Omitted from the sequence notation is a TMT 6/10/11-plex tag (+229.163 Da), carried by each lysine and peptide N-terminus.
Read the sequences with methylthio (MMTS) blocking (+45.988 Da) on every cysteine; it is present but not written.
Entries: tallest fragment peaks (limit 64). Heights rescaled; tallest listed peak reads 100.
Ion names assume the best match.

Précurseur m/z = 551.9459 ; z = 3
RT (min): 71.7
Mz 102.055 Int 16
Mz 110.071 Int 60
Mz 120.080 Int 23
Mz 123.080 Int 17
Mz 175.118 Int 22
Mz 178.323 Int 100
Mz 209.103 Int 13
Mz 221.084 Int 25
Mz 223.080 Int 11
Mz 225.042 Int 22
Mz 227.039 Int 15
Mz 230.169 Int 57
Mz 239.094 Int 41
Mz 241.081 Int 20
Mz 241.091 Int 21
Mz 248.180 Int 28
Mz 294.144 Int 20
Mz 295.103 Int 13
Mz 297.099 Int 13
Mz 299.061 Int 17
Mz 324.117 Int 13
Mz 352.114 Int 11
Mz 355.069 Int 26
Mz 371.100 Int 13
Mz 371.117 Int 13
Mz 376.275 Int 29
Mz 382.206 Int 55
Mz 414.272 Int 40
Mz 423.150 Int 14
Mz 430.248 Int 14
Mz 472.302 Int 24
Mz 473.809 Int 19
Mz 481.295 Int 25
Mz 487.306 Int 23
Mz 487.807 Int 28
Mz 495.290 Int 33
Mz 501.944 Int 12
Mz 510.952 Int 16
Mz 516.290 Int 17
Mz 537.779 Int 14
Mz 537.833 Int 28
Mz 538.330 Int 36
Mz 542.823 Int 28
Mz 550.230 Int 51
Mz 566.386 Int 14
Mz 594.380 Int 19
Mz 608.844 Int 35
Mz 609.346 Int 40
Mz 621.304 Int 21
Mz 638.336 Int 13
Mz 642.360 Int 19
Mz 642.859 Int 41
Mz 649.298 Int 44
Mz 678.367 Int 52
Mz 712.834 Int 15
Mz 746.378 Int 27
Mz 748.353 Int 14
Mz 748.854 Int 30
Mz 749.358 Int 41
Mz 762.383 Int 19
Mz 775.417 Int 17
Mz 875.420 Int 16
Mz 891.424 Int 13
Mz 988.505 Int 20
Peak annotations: 175.118 = y1; 324.117 = y2; 382.206 = y6^2+; 638.336 = y11^2+; 550.230 = b3; 649.298 = b4; 762.383 = b5; 891.424 = b6; 746.378 = y6-NH3; 875.420 = y7-NH3; 988.505 = y8-NH3; 621.304 = a4; 102.055 = E immonium; 230.169 = tag ion
Peptide call: CNGVLEGIRICR - very high
Formula: C64[13C]4H121N20[15N]O18S4
Monoisotopic mass: 1652.8186 Da
Error: -1.6 ppm
Matched intensity: 24%
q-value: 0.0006
Order taken from the database: N2-G3, G7-I10

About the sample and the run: Species sampled: Mus musculus. Tissue proteins extracted, trypsin digested, TMT 10-plex labeled and pooled; acetyl-lysine immunoaffinity enrichment, then TiO2 phosphopeptide enrichment of flow-through; 2D nanoLC-MS/MS on Dionex UltiMate 3000 with Orbitrap Fusion Lumos, MS2 quantification. The sample: strain: C57BL/6J; material: quadriceps muscle; extract: TiO2 phosphopeptide enrichment (acetyl-lysine flow-through); sex: female; mixed groups: young, aged, aged + Corylin, pooled reference. For digestion, trypsin was used. Acquired on Orbitrap Fusion Lumos.